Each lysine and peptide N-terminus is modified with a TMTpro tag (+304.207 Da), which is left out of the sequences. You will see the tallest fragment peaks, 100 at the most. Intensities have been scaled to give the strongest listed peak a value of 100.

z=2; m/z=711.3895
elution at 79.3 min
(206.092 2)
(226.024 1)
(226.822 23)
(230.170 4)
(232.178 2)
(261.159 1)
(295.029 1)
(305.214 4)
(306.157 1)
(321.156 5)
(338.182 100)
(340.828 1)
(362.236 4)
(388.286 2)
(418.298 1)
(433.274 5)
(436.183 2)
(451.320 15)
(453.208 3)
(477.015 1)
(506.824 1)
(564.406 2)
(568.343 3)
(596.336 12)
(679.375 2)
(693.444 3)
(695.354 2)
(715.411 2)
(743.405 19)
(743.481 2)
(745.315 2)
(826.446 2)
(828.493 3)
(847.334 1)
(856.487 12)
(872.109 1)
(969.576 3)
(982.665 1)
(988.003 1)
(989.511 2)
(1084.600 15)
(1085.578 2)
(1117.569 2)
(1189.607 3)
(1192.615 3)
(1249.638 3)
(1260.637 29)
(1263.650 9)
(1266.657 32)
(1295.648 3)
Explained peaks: 338.182 is y2+ +YR, 453.208 is y3+ +D, 679.375 is y5+ +LI, 826.446 is y6+ +F, 989.511 is y7+ +Y, 362.236 is b1+ +G, 433.274 is b2+ +A, 596.336 is b3+ +Y, 743.405 is b4+ +F, 856.487 is b5+ +L, 969.576 is b6+ +I, 1084.600 is b7+ +D, 321.156 is y2-NH3+, 436.183 is y3-NH3+, 568.343 is a3+, 715.411 is a4+, 828.493 is a5+, 261.159 is internal-FL, 305.214 is cleaved tag
Possible sequences:
#1 GAYFLIDYR (secure, 99%)
Mods: only the fixed ones
Formula: C62[13C]7H101N13[15N]2O17
Calculated monoisotopic mass: 1420.7675 Da
Precursor mass error: -2.2 ppm
Share of listed intensity explained: 55%
Backbone bonds with an ion: 7 of 8
Organism: Bdellovibrio bacteriovorus
Stretches of unproven order: Y8-R9

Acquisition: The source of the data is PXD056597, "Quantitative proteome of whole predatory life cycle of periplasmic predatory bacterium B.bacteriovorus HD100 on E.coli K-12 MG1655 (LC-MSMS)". The material is from Bdellovibrio bacteriovorus HD100. Sample conditions: strain: HD100 and K-12 MG1655; material: cell pellet; genotype: wild type; medium: Ca/HEPES buffer. Protease: trypsin. Run on Orbitrap Fusion Lumos.